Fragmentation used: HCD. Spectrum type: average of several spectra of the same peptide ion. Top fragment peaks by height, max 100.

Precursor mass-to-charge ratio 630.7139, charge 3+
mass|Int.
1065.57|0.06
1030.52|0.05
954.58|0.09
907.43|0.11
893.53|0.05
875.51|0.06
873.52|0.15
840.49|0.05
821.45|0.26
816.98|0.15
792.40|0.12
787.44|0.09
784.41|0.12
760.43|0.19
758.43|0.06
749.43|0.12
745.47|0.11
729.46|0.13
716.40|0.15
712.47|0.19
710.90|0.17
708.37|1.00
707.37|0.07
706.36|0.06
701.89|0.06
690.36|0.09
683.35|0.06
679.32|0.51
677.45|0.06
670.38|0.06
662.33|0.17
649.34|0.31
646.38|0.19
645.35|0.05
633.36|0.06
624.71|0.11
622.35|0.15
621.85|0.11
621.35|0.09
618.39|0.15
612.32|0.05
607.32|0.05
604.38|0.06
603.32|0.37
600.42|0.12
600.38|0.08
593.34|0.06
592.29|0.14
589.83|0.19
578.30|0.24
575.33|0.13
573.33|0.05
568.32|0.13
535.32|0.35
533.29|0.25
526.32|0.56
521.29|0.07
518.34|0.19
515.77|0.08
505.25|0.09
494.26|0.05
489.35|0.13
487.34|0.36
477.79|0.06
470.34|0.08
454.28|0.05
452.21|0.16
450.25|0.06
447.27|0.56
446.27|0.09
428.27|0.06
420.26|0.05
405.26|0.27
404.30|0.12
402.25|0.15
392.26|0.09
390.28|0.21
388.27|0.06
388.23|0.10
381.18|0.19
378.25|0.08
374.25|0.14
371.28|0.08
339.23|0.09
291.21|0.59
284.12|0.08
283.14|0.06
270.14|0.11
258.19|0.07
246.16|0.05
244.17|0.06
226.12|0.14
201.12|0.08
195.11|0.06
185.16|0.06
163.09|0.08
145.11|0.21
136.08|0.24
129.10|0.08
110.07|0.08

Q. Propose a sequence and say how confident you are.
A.
* [iTRAQ4plex]-LIVELIGDSEK[iTRAQ4plex]NK[iTRAQ4plex]: 99%

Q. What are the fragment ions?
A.
145.11,whole tag
258.19,b1
291.21,y1
339.23,y3(2+)
371.28,b2
388.23,y2-NH3
405.26,y2
447.27,y5(2+)
470.34,b3
533.29,y7(2+)
589.83,y8(2+)
603.32,int. SEK[iTRAQ4plex]N
624.71,precursor-H2O(3+)
646.38,y9(2+)
677.45,y3
701.89,y10-H2O(2+)
710.90,y10(2+)
712.47,b5
760.43,y11(2+)
816.98,y12(2+)
893.53,y5
1065.57,y7

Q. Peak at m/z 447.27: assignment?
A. The m/z 447.27 peak is y5(2+), meaning the last 5 residues (SEKNK), charge 2+.